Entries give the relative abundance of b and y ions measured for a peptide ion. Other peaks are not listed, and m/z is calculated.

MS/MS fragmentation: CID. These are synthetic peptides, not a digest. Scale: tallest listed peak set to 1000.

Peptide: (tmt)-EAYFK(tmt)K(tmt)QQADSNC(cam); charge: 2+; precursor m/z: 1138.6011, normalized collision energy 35
[
* 949.043	1000 (b10^2)
* 1049.580	240 (b12^2)
* 856.011	140 (b8^2)
* 891.529	120 (b9^2)
* 959.498	70 (y12^2)
* 791.982	50 (b7^2)
* 992.559	50 (b11^2)
* 1097.640	50 (b5)
* 593.313	30 (b3)
* 842.448	30 (y10^2)
* 1179.562	30 (y8)
* 430.250	20 (b2)
* 727.952	20 (b6^2)
* 740.382	20 (b4)
* 923.980	20 (y11^2)
* 1454.897	20 (b6)
* 1536.820	20 (y9)
* 1582.956	20 (b7)
* 359.213	10 (b1)
* 1683.889	10 (y10)
* 1917.989	10 (y12)
]

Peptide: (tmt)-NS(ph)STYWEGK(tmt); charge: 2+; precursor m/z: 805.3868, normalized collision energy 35
[
* 1099.562	1000 (y7)
* 748.419	850 (y4)
* 433.297	690 (y2)
* 911.482	360 (y5)
* 562.340	340 (y3)
* 1012.530	270 (y6)
* 1177.476	270 (b7)
* 344.213	190 (b1)
* 376.276	180 (y1)
* 511.211	170 (b2)
* 1048.434	130 (b6)
* 1234.498	50 (b8)
* 699.291	40 (b4)
* 862.355	40 (b5)
* 1266.561	40 (y8)
* 598.244	30 (b3)
]

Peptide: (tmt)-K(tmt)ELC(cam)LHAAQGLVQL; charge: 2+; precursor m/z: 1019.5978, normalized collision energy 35
[
* 890.021	1000 (b12^2)
* 840.487	960 (b11^2)
* 954.050	900 (b13^2)
* 783.945	570 (b10^2)
* 755.434	480 (b9^2)
* 691.405	220 (b8^2)
* 655.886	180 (b7^2)
* 1239.728	170 (b6)
* 1310.766	130 (b7)
* 1102.669	120 (b5)
* 1381.803	100 (b8)
* 989.585	70 (b4)
* 829.555	60 (b3)
* 716.471	50 (b2)
* 936.526	50 (y9)
* 587.428	40 (b1)
* 728.430	30 (y7)
* 1509.861	30 (b9)
* 657.393	20 (y6)
* 1209.641	20 (y11)
* 1322.725	20 (y12)
* 1451.767	20 (y13)
* 529.334	10 (y5)
* 1049.610	10 (y10)
* 1679.967	10 (b11)
]

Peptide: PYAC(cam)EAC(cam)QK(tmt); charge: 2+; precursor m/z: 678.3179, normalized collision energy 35
[
* 735.402	1000 (y4)
* 1024.475	700 (y6)
* 1095.512	660 (y7)
* 376.276	650 (y1)
* 504.334	630 (y2)
* 864.445	590 (y5)
* 621.234	440 (b5)
* 332.160	270 (b3)
* 261.123	230 (b2)
* 629.792	230 (y8^2)
* 492.191	220 (b4)
* 980.360	200 (b8)
* 852.302	190 (b7)
* 512.741	180 (y6^2)
* 548.260	180 (y7^2)
* 692.271	180 (b6)
* 1258.576	40 (y8)
* 368.205	10 (y4^2)
]

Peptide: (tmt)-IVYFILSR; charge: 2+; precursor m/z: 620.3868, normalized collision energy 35
[
* 897.519	1000 (y7)
* 865.539	690 (b5)
* 752.454	540 (b4)
* 343.254	480 (b1)
* 798.451	470 (y6)
* 978.623	410 (b6)
* 605.386	300 (b3)
* 442.323	290 (b2)
* 1065.655	210 (b7)
* 635.388	150 (y5)
* 488.319	80 (y4)
* 375.235	50 (y3)
* 262.151	40 (y2)
* 175.119	30 (y1)
* 244.663	10 (y4^2)
]

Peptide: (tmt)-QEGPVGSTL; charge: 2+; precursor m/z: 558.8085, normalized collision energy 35
[
* 740.414	1000 (b5)
* 884.468	370 (b7)
* 377.203	304 (y4)
* 233.150	174 (y2)
* 544.293	109 (b3)
* 797.435	109 (b6)
* 759.388	87 (y8)
* 487.271	65 (b2)
* 320.182	43 (y3)
* 358.229	43 (b1)
* 476.271	43 (y5)
* 573.324	43 (y6)
* 630.346	43 (y7)
* 985.515	22 (b8)
]

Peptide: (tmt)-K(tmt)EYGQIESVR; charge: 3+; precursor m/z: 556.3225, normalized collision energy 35
[
* 653.874	1000 (b7^2)
* 532.811	475 (b5^2)
* 589.353	450 (b6^2)
* 697.390	438 (b8^2)
* 358.739	387 (b2^2)
* 361.219	275 (y3)
* 746.924	250 (b9^2)
* 440.271	162 (b3^2)
* 788.426	150 (y7)
* 951.489	150 (y8)
* 540.770	137 (y9^2)
* 468.781	125 (b4^2)
* 175.119	112 (y1)
* 490.262	112 (y4)
* 603.346	88 (y5)
* 294.218	62 (b1^2)
* 1080.532	62 (y9)
* 731.405	50 (y6)
* 476.248	25 (y8^2)
* 587.428	25 (b1)
* 716.471	25 (b2)
* 1064.614	25 (b5)
* 274.187	12 (y2)
* 936.555	12 (b4)
]

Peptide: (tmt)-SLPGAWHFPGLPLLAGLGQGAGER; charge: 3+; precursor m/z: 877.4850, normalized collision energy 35
[
* 563.306	1000 (b8^2)
* 1238.685	980 (y13)
* 696.885	790 (b11^2)
* 489.242	760 (y5)
* 1505.844	720 (y16)
* 841.477	700 (b6)
* 753.425	390 (y16^2)
* 844.427	390 (y9)
* 1125.604	370 (b8)
* 978.536	330 (b7)
* 640.343	300 (b10^2)
* 826.960	260 (y17^2)
* 915.464	250 (y10)
* 655.398	240 (b5)
* 979.067	230 (b17^2)
* 674.322	190 (y7)
* 801.953	190 (b13^2)
* 922.525	180 (b16^2)
* 858.495	170 (b14^2)
* 1028.548	140 (y11)
* 430.286	120 (b2)
* 894.014	120 (b15^2)
* 619.846	110 (y13^2)
* 787.406	90 (y8)
* 895.489	70 (y18^2)
* 1101.084	70 (y22^2)
* 1007.577	60 (b18^2)
* 1228.668	60 (b23^2)
* 1392.763	60 (b11)
* 1071.607	50 (b19^2)
* 1351.769	50 (y14)
* 1408.791	50 (y15)
* 1652.912	50 (y17)
* 584.361	40 (b4)
* 745.411	40 (b12^2)
* 617.300	30 (y6)
* 1135.636	30 (b21^2)
* 1141.632	30 (y12)
* 317.202	20 (b1)
* 361.183	20 (y3)
* 611.832	20 (b9^2)
* 676.388	20 (y14^2)
* 988.529	20 (y19^2)
* 1100.117	20 (b20^2)
* 432.220	10 (y4)
* 704.899	10 (y15^2)
* 1052.558	10 (y21^2)
]

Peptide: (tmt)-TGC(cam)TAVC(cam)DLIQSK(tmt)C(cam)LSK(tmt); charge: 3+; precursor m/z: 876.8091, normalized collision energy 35
[
* 767.973	1000 (y9^2)
* 1094.481	618 (b8)
* 720.355	368 (b5)
* 819.423	323 (b6)
* 736.422	265 (y4)
* 590.860	221 (y6^2)
* 1180.712	221 (y6)
* 825.487	177 (y10^2)
* 905.502	177 (y11^2)
* 1149.605	177 (y16^2)
* 463.308	162 (y2)
* 649.318	162 (b4)
* 711.431	162 (y8^2)
* 990.555	162 (y13^2)
* 376.276	147 (y1)
* 654.889	147 (y7^2)
* 1207.565	147 (b9)
* 1041.079	132 (y14^2)
* 1083.560	132 (b15^2)
* 548.270	118 (b3)
* 1308.771	118 (y7)
* 1320.649	118 (b10)
* 576.392	103 (y3)
* 1093.680	103 (y5)
* 547.344	59 (y5^2)
* 979.454	59 (b7)
* 1027.018	59 (b14^2)
* 1121.094	59 (y15^2)
* 331.218	44 (b1)
* 388.239	44 (b2)
* 947.002	44 (b13^2)
* 955.036	44 (y12^2)
* 1127.076	44 (b16^2)
* 1421.855	44 (y8)
* 1448.708	44 (b11)
* 1535.740	44 (b12)
* 1534.939	29 (y9)
]

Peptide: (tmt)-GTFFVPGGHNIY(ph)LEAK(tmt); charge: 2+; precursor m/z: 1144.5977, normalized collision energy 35
[
* 781.445	1000 (b5)
* 1507.751	730 (y11)
* 682.376	560 (b4)
* 1410.698	410 (y10)
* 535.308	190 (b3)
* 376.276	140 (y1)
* 754.379	110 (y11^2)
* 932.469	100 (y5)
* 1045.553	80 (y6)
* 447.313	70 (y2)
* 689.440	70 (y4)
* 935.519	60 (b7)
* 1159.596	60 (y7)
* 1243.642	60 (b10)
* 1353.677	60 (y9)
* 992.540	50 (b8)
* 1129.599	50 (b9)
* 1296.655	50 (y8)
* 388.239	40 (b2)
* 1356.726	40 (b11)
* 1606.819	40 (y12)
* 1753.888	40 (y13)
* 1841.882	40 (b14)
* 576.355	30 (y3)
* 856.924	30 (b13^2)
* 1001.505	30 (y15^2)
* 1912.920	30 (b15)
* 705.853	20 (y10^2)
* 803.913	20 (y12^2)
* 878.497	20 (b6)
* 921.445	20 (b14^2)
* 956.963	20 (b15^2)
* 1712.840	20 (b13)
* 800.382	10 (b12^2)
* 877.447	10 (y13^2)
* 950.982	10 (y14^2)
* 1599.756	10 (b12)
]

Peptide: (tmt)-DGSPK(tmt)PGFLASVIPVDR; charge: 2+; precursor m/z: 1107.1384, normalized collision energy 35
[
* 935.043	1000 (y16^2)
* 1270.715	540 (y12)
* 863.017	380 (y14^2)
* 943.561	280 (b5)
* 1728.010	180 (b13)
* 486.267	140 (y4)
* 599.351	130 (y5)
* 864.508	130 (b13^2)
* 758.432	100 (b11^2)
* 785.452	100 (y7)
* 1869.080	90 (y16)
* 1020.083	80 (b16^2)
* 1097.635	80 (b7)
* 1725.026	80 (y14)
* 489.251	60 (b3)
* 856.489	60 (y8)
* 345.197	50 (b1)
* 714.916	50 (b10^2)
* 1428.825	50 (b10)
* 1614.926	50 (b12)
* 807.966	40 (b12^2)
* 969.573	40 (y9)
* 1244.704	40 (b8)
* 679.398	30 (b9^2)
* 698.420	30 (y6)
* 1173.663	30 (y11)
* 906.533	20 (y15^2)
* 1040.614	20 (b6)
* 1116.641	20 (y10)
* 1357.788	20 (b9)
* 1515.857	20 (b11)
* 1627.973	20 (y13)
* 402.219	10 (b2)
* 1924.131	10 (b15)
]

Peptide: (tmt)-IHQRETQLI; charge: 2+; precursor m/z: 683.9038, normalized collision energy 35
[
* 561.815	1000 (b7^2)
* 618.357	877 (b8^2)
* 1024.553	469 (y8)
* 480.313	235 (b2)
* 343.254	184 (b1)
* 447.261	122 (b5^2)
* 497.785	122 (b6^2)
* 887.495	102 (y7)
* 608.372	82 (b3)
* 759.436	71 (y6)
* 382.740	51 (b4^2)
* 512.780	51 (y8^2)
* 893.515	41 (b5)
* 1122.622	41 (b7)
* 764.473	31 (b4)
* 994.563	20 (b6)
* 474.292	10 (y4)
]